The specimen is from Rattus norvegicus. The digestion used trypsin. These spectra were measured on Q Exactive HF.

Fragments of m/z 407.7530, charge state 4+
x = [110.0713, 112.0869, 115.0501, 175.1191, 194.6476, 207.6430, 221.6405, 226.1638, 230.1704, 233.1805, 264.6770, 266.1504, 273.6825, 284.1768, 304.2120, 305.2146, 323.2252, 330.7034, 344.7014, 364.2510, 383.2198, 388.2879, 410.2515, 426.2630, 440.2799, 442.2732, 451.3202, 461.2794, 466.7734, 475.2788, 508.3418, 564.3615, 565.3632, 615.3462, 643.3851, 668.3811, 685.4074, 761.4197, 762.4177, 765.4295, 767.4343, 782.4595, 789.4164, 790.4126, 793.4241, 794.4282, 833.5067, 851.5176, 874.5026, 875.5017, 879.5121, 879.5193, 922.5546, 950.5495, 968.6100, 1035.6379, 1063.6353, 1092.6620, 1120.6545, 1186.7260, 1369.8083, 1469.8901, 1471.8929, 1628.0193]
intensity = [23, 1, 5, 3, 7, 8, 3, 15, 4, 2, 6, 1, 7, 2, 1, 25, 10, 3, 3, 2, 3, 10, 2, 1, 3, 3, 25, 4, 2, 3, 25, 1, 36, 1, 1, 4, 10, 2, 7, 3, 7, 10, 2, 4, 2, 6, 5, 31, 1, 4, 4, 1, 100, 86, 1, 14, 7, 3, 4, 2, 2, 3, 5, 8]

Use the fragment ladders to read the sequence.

Precursor m/z 407.7530 at 4+ works out to 1626.983 Da neutral mass.

We read the y series from the C-terminus, starting from water plus a proton (19.018):
y1 451.3202: +432.3024 = K(+304.21)
y2 508.3418: +57.0216 = G
y3 565.3632: +57.0214 = G
y(n) 1186.7260: +621.3628 = a gap, left open
The last y ion falls 441.26 short of MH+, which corresponds to H with the terminal +304.21

b ladder, starting at 1.007 for a proton, read from the N-terminus:
b1 442.2732: +441.2659 = H with the terminal +304.21
b3 685.4074: +243.1342 = tentatively R + S, order unknown
b4 782.4595: +97.0521 = P
b5 879.5121: +97.0526 = P
b6 950.5495: +71.0374 = A
b7 1063.6353: +113.0858 = L/I
b8 1120.6545: +57.0192 = G
Step from the final b ion to the whole peptide (MH+ - H2O): 489.33 = tentatively G + K(+304.21), order unknown

That gives [TMTpro]-H{243.1342}PPALGGK[TMTpro]; these steps do not settle the rest. L stands for leucine or isoleucine, which have the same mass.

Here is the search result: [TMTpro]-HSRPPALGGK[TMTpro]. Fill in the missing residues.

243.1342: SR, 243.133 by calculation
Its calculated mass is 1626.982 Da, and the precursor gives 1626.983.

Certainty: confident, 99%
Matched peaks: imm(H) (110.0713), imm(R-NH3) (112.0869), int. GG (115.0501), b1^2 (221.6405), y1^2 (226.1638), int. PPA (266.1504), tag ion (305.2146), b4-NH3^2 (383.2198), b1 (442.2732), y1 (451.3202), b6-H2O^2 (466.7734), y2 (508.3418), y3 (565.3632), b3-NH3 (668.3811), b3 (685.4074), b4-NH3 (765.4295), b4 (782.4595), a5 (851.5176), b5 (879.5121), a6 (922.5546), b6 (950.5495), a7 (1035.6379), b7 (1063.6353), a8 (1092.6620), b8 (1120.6545), y9 (1186.7260)